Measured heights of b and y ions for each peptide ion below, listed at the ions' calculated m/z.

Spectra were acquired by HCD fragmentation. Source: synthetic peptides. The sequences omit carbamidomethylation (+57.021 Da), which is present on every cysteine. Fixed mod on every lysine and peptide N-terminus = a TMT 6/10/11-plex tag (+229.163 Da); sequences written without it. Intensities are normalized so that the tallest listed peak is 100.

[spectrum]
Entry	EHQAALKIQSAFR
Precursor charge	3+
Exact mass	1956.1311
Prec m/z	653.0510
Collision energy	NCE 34
175.119=100.0 [y1]
312.669=55.6 [b3²⁺]
322.187=11.1 [y2]
348.187=55.6 [b4²⁺]
359.213=100.0 [b1]
383.706=33.3 [b5²⁺]
393.224=11.1 [y3]
480.257=22.2 [y4]
496.272=77.8 [b2]
539.832=11.1 [y7²⁺]
608.315=33.3 [y5]
618.877=61.1 [b7²⁺]
624.330=50.0 [b3]
631.893=22.2 [y9²⁺]
667.411=38.9 [y10²⁺]
675.419=27.8 [b8²⁺]
695.367=33.3 [b4]
721.399=50.0 [y6]
731.441=55.6 [y11²⁺]
739.448=33.3 [b9²⁺]
766.405=33.3 [b5]
782.964=27.8 [b10²⁺]
799.970=66.7 [y12²⁺]
818.483=22.2 [b11²⁺]
879.489=27.8 [b6]
892.017=38.9 [b12²⁺]
1078.657=22.2 [y7]
1191.741=22.2 [y8]
1262.778=22.2 [y9]
1333.815=33.3 [y10]
1461.874=16.7 [y11]

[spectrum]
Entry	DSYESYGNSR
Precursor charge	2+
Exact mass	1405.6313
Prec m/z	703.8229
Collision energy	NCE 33
175.119=7.0 [y1]
262.151=3.0 [y2]
345.197=100.0 [b1]
432.229=4.0 [b2]
433.215=2.0 [y4]
595.292=3.0 [b3]
596.279=2.0 [y5]
683.311=12.0 [y6]
724.335=11.0 [b4]
811.367=7.0 [b5]
812.353=4.0 [y7]
974.430=5.0 [b6]
975.417=5.0 [y8]
1031.452=4.0 [b7]
1062.449=62.0 [y9]
1145.495=3.0 [b8]
1232.527=3.0 [b9]

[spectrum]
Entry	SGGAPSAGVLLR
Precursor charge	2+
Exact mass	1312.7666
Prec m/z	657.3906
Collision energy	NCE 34
175.119=100.0 [y1]
288.203=9.0 [y2]
317.202=36.0 [b1]
374.224=10.0 [b2]
401.287=6.0 [y3]
406.753=2.0 [y8²⁺]
431.245=23.0 [b3]
500.355=2.0 [y4]
502.282=70.0 [b4]
557.377=7.0 [y5]
599.335=2.0 [b5]
628.414=8.0 [y6]
686.367=12.0 [b6]
715.446=5.0 [y7]
757.404=14.0 [b7]
812.499=42.0 [y8]
814.426=62.0 [b8]
883.536=6.0 [y9]
913.494=47.0 [b9]
940.557=8.0 [y10]
997.579=23.0 [y11]
1026.578=28.0 [b10]
1139.662=15.0 [b11]

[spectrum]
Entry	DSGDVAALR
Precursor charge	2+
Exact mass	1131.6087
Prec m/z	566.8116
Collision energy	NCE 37
175.119=61.2 [y1]
288.203=4.7 [y2]
345.197=18.8 [b1]
359.240=3.5 [y3]
430.277=5.9 [y4]
432.229=4.7 [b2]
489.251=3.5 [b3]
529.346=74.1 [y5]
604.278=100.0 [b4]
644.373=2.4 [y6]
701.394=5.9 [y7]
703.346=43.5 [b5]
774.383=54.1 [b6]
788.426=43.5 [y8]
845.420=47.1 [b7]
958.504=9.4 [b8]

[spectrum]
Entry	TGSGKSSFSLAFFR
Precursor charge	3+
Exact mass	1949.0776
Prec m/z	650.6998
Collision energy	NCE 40
175.119=97.0 [y1]
322.187=14.0 [y2]
331.218=22.0 [b1]
388.239=10.0 [b2]
445.279=13.0 [b5²⁺]
469.256=10.0 [y3]
475.271=10.0 [b3]
488.795=14.0 [b6²⁺]
532.311=28.0 [b7²⁺]
540.293=15.0 [y4]
605.845=29.0 [b8²⁺]
649.361=100.0 [b9²⁺]
653.377=10.0 [y5]
705.903=63.0 [b10²⁺]
709.903=3.0 [y10²⁺]
738.414=7.0 [y11²⁺]
740.409=16.0 [y6]
741.422=64.0 [b11²⁺]
781.930=6.0 [y12²⁺]
810.441=20.0 [y13²⁺]
814.956=9.0 [b12²⁺]
887.477=14.0 [y7]
888.490=30.0 [b13²⁺]
974.509=14.0 [y8]
1061.542=19.0 [y9]
1210.683=1.0 [b8]
1297.715=4.0 [b9]
1418.799=1.0 [y10]

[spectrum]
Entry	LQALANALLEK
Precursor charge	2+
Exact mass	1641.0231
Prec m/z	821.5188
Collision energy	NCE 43
343.254=77.0 [b1]
376.276=65.0 [y1]
471.313=100.0 [b2]
505.318=40.0 [y2]
542.350=83.0 [b3]
618.402=33.0 [y3]
655.434=51.0 [b4]
726.471=33.0 [b5]
731.486=18.0 [y4]
802.524=13.0 [y5]
840.514=33.0 [b6]
911.551=27.0 [b7]
916.567=11.0 [y6]
987.604=12.0 [y7]
1024.635=13.0 [b8]
1100.688=5.0 [y8]
1137.719=5.0 [b9]
1171.725=4.0 [y9]
1266.762=2.0 [b10]
1299.783=3.0 [y10]

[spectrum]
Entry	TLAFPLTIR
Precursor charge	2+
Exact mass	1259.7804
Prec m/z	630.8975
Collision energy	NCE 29
175.119=79.0 [y1]
331.218=56.0 [b1]
444.302=34.0 [b2]
515.339=47.0 [b3]
599.388=35.0 [y5]
662.407=100.0 [b4]
746.456=30.0 [y6]
817.493=45.0 [y7]
872.544=27.0 [b6]
930.577=62.0 [y8]
973.592=37.0 [b7]
1086.676=21.0 [b8]

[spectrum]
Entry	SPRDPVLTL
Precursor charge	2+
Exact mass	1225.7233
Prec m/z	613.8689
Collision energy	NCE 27
132.102=6.0 [y1]
233.150=52.2 [y2]
317.202=23.9 [b1]
343.195=100.0 [b4²⁺]
346.234=10.4 [y3]
441.256=26.9 [b6²⁺]
497.798=76.1 [b7²⁺]
542.355=61.2 [y5]
548.322=95.5 [b8²⁺]
570.356=4.5 [b3]
685.383=71.6 [b4]
881.504=13.4 [b6]
910.536=17.9 [y8]
994.588=19.4 [b7]

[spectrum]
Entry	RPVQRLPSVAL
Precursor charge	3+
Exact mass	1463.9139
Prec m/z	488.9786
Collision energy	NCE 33
132.102=100.0 [y1]
193.639=16.1 [b1²⁺]
203.139=83.9 [y2]
386.271=12.5 [b1]
389.239=7.1 [y4]
433.780=30.4 [b5²⁺]
486.292=10.7 [y5]
490.322=12.5 [b6²⁺]
538.848=3.6 [b7²⁺]
582.364=39.3 [b8²⁺]
599.376=3.6 [y6]
631.898=71.4 [b9²⁺]
667.417=80.3 [b10²⁺]
1079.657=7.1 [y10]

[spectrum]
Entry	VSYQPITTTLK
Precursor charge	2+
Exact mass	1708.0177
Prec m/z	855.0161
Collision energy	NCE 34
329.239=49.0 [b1]
376.276=45.0 [y1]
416.271=35.0 [b2]
489.360=18.0 [y2]
501.823=2.0 [y7²⁺]
579.334=38.0 [b3]
590.407=21.0 [y3]
691.455=20.0 [y4]
707.393=100.0 [b4]
792.503=30.0 [y5]
804.445=5.0 [b5]
905.587=6.0 [y6]
917.529=14.0 [b6]
1002.640=90.0 [y7]
1018.577=7.0 [b7]
1119.625=6.0 [b8]
1130.698=10.0 [y8]
1220.672=5.0 [b9]
1293.762=7.0 [y9]
1333.756=6.0 [b10]
1380.794=21.0 [y10]

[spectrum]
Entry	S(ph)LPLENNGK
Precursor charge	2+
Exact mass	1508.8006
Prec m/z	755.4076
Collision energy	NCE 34
376.276=23.0 [y1]
397.169=65.0 [b1]
433.297=34.0 [y2]
500.785=17.0 [y7²⁺]
510.253=6.0 [b2]
547.340=22.0 [y3]
557.327=4.0 [y8²⁺]
661.383=41.0 [y4]
720.389=5.0 [b4]
790.426=23.0 [y5]
849.432=4.0 [b5]
903.510=10.0 [y6]
1000.562=100.0 [y7]
1113.646=20.0 [y8]

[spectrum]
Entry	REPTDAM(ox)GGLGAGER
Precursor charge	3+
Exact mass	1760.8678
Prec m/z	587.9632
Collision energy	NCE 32
175.119=13.0 [y1]
258.161=10.0 [b2²⁺]
357.211=2.0 [b4²⁺]
361.183=2.0 [y3]
414.724=100.0 [b5²⁺]
432.220=3.0 [y4]
450.243=7.0 [b6²⁺]
489.242=11.0 [y5]
523.761=6.0 [b7²⁺]
580.782=3.0 [b9²⁺]
602.326=3.0 [y6]
624.288=1.0 [y13²⁺]
637.324=4.0 [b10²⁺]
659.347=5.0 [y7]
665.835=5.0 [b11²⁺]
701.353=5.0 [b12²⁺]
716.369=17.0 [y8]
729.864=4.0 [b13²⁺]
794.385=11.0 [b14²⁺]
828.441=4.0 [b5]
863.404=2.0 [y9]
899.478=1.0 [b6]
934.441=20.0 [y10]
1247.568=2.0 [y13]

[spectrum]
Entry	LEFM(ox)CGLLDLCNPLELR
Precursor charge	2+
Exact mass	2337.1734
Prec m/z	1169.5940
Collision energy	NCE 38
175.119=33.0 [y1]
288.203=47.0 [y2]
343.254=48.0 [b1]
417.246=6.0 [y3]
472.297=85.0 [b2]
530.330=2.0 [y4]
619.365=38.0 [b3]
627.382=32.0 [y5]
741.425=12.0 [y6]
766.401=4.0 [b4]
901.456=11.0 [y7]
926.431=3.0 [b5]
983.453=6.0 [b6]
1014.540=100.0 [y8]
1096.537=7.0 [b7]
1129.567=23.0 [y9]
1209.621=3.0 [b8]
1242.651=16.0 [y10]
1324.648=7.0 [b9]
1355.735=6.0 [y11]
1412.757=25.0 [y12]
1437.732=1.0 [b10]
1572.787=14.0 [y13]
1711.806=1.0 [b12]